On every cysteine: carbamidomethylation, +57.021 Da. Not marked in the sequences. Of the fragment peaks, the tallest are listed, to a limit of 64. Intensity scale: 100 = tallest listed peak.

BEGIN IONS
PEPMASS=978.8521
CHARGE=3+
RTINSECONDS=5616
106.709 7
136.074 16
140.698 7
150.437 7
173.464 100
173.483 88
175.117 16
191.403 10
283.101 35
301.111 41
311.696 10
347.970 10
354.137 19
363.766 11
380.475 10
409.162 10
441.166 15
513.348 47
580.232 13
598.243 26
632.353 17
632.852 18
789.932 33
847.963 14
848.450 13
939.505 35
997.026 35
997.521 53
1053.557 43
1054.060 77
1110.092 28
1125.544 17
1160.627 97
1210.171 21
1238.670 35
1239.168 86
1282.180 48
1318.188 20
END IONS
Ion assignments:
* 175.117 = y1 +R
* 513.348 = y4 +KPL
* 632.353 = y11(2+)
* 789.932 = y14(2+) +AIM
* 939.505 = y17(2+) +ALD
* 997.026 = y18(2+) +D
* 1053.557 = y19(2+) +L
* 1110.092 = y20(2+) +L
* 1160.627 = y21(2+) +T
* 1210.171 = y22(2+) +V
* 1238.670 = y23(2+) +G
* 1282.180 = y24(2+) +S
* 301.111 = b3 +EGN
* 283.101 = b3-H2O
* 354.137 = b4-H2O
* 441.166 = b5-H2O
* 598.243 = b7-NH3
* 632.852 = y11(2+) iso1
* 997.521 = y18(2+) iso1
* 1054.060 = y19(2+) iso1
* 1239.168 = y23(2+) iso1
Top hit: EGNASGVTLLDALDAIMPPSRPTDKPLR (0.90)
Mods: none; Elemental formula: C126H212N36O42S; Precursor mass error: +2.2 ppm; Explained intensity: 70%; Cleavages seen: 13 of 27; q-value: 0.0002; Protein's organism: Labeo rohita; Order not shown by the fragments: E1-N3, A12-D14, A15-M17, P18-D24, K25-L27

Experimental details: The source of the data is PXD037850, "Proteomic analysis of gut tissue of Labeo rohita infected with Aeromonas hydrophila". Organism(s): Labeo rohita. Experimental condition: material: intestine tissue; treatment: vehicle (PBS injection); time: 48 hours post infection. The sample was digested using trypsin. Spectra were acquired by HCD fragmentation; the instrument was Orbitrap Fusion.